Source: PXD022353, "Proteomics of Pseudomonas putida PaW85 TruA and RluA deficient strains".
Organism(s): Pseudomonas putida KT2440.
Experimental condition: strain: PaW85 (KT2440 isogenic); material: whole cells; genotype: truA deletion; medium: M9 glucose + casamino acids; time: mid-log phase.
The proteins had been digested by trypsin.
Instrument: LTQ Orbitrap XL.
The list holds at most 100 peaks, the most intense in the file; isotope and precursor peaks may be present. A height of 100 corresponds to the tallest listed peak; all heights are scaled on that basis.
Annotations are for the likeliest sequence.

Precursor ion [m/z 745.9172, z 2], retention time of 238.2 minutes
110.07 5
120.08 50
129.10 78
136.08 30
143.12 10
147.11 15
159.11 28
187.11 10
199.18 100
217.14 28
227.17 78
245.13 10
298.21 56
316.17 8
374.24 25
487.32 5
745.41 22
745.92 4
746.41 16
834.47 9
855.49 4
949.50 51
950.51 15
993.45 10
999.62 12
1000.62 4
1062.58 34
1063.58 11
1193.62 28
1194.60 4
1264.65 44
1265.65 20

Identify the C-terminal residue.
Residue: lysine (K).

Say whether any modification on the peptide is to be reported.
Modifications to report: none.

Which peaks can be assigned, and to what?
120.08 imm(F) | 129.10 y1-H2O | 147.11 y1 | 199.18 a2 | 217.14 internal-ML-CO | 227.17 b2 | 245.13 internal-ML | 298.21 b3 | 316.17 internal-LAM | 374.24 y4 | 487.32 y5 | 834.47 y8 | 949.50 y9 | 950.51 y9 iso1 | 1062.58 y10 | 1193.62 y11 | 1264.65 y12 | 1265.65 y12 iso1

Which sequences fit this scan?
1) LLAMLDEFAIGGLK (99%)

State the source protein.
Biotin carboxylase (mccA, Q88FM2), residues 408 to 421.